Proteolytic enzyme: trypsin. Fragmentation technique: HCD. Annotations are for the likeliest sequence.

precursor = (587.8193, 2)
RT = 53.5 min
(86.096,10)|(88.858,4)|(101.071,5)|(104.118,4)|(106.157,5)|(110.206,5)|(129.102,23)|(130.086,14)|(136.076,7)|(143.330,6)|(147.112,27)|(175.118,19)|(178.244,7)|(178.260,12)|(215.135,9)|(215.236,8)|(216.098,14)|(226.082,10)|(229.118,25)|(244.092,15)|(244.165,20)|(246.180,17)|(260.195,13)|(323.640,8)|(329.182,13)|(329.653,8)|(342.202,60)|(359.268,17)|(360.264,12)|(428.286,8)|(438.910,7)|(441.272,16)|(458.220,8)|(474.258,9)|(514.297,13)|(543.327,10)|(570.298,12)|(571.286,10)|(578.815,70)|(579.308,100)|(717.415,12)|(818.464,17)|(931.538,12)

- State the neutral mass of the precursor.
  Neutral mass: 1173.624 Da; formula: (m/z − 1.00728) × 2.

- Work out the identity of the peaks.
  y1 at 147.112, y2 at 260.195, y6 at 717.415, y7 at 818.464, y8 at 931.538, b2 at 244.092, b4 at 458.220, y1-H2O at 129.102, y1-NH3 at 130.086, b2-H2O at 226.082, a1 at 101.071, a2 at 216.098, a3 at 329.182, prec-H2O++ at 578.815, prec-NH3++ at 579.308, int DL at 229.118, imm L/I at 86.096

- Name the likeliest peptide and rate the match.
  QDLTKEEAIK (99%)

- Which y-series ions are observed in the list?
  y1, y2, y6, y7 and y8.

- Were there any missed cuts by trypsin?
  Count: 1. Location: after K5.

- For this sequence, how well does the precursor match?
  The mass error is -0.1 ppm, as the calculated m/z is 587.8193.

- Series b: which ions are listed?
  b2 and b4.